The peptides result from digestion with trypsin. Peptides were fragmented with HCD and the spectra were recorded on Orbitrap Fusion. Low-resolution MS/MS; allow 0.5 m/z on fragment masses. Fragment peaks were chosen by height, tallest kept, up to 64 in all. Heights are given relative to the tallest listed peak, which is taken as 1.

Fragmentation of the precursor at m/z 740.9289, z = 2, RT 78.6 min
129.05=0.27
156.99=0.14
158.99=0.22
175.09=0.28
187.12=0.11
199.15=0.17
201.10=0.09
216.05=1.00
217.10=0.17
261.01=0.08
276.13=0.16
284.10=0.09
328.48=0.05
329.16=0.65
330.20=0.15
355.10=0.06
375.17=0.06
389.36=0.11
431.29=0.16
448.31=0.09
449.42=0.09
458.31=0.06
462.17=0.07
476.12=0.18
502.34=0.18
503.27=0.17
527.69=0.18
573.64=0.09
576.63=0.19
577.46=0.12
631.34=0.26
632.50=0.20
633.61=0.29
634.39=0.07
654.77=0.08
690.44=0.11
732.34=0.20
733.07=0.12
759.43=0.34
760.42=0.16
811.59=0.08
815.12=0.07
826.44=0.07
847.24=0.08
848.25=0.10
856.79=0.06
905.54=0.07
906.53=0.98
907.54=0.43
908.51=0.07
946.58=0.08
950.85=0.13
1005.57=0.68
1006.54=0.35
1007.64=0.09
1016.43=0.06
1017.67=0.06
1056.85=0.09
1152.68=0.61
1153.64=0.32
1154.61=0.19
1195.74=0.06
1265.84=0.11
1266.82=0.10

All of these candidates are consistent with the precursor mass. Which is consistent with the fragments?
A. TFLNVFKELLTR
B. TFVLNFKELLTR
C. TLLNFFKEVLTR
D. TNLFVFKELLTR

Chosen: D (TNLFVFKELLTR). b and y ions with a match: 11 for A, 8 for B, 9 for C and 17 for D.

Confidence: high
Ions assigned:
y1-H2O: 156.99
y1: 175.09
b2-NH3: 199.15
b2: 216.05
y2: 276.13
b3: 329.16
y3: 389.36
a4: 448.31
b4-H2O: 458.31
b4: 476.12
y4: 502.34
y5: 631.34
y10^2: 633.61
y11^2: 690.44
y6: 759.43
y6 iso1: 760.42
y7: 906.53
y7 iso1: 907.54
y8: 1005.57
y8 iso1: 1006.54
y9: 1152.68
y9 iso1: 1153.64
y10: 1265.84
y10 iso1: 1266.82